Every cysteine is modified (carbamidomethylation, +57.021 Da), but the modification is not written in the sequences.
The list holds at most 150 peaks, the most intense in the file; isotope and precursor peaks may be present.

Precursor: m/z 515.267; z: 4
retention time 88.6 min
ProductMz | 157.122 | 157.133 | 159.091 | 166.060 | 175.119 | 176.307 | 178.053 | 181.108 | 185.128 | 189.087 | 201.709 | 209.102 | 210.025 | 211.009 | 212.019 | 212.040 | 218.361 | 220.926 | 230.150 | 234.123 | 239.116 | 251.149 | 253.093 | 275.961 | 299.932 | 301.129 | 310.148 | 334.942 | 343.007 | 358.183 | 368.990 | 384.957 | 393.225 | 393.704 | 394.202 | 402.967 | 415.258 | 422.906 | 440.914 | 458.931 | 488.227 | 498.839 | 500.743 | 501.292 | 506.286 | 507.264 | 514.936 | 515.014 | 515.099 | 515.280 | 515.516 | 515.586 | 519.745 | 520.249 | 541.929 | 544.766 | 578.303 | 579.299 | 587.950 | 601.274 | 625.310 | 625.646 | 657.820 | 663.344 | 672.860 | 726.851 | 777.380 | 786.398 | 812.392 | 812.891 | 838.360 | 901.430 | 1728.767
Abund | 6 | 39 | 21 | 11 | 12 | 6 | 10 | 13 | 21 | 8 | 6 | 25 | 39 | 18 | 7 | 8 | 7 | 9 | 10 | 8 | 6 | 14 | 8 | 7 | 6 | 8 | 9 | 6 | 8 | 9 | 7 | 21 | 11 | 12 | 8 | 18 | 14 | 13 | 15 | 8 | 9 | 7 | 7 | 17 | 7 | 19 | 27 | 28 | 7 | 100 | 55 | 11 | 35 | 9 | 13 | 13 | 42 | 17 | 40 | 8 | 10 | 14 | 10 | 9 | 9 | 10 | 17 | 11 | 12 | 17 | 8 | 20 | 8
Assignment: ALLHATHLYHDAHANFAR
Probability correct: 0.99
Mods: none; Chemical formula: C93H136N30O24; Intensity explained: 31%; Cleavages seen: 12 of 17; Observed mass: 2057.039 Da; Residues whose order the peaks leave open: A1-L2, L3-H4, A5-H7, F16-A17
Ion assignments:
y1 175.119
y3 393.225
y4 507.264
y5 578.303
y6++ 358.183
y7 786.398
y7++ 393.704
y8 901.430
y9++ 519.745
y10++ 601.274
y11++ 657.820
y14++ 812.392
y14+++ 541.929
y16+++ 625.310
b2 185.128
b12-H2O++ 663.344
a2 157.133
int. HAT 310.148
y7++ 13C 394.202
y9++ 13C 520.249
y16+++ 13C 625.646
y14++ 13C 812.891

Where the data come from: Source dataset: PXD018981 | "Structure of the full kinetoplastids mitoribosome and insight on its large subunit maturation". The study covers Leishmania tarentolae and Trypanosoma cruzi cruzi. The digesting enzyme was trypsin. Acquired on Q Exactive.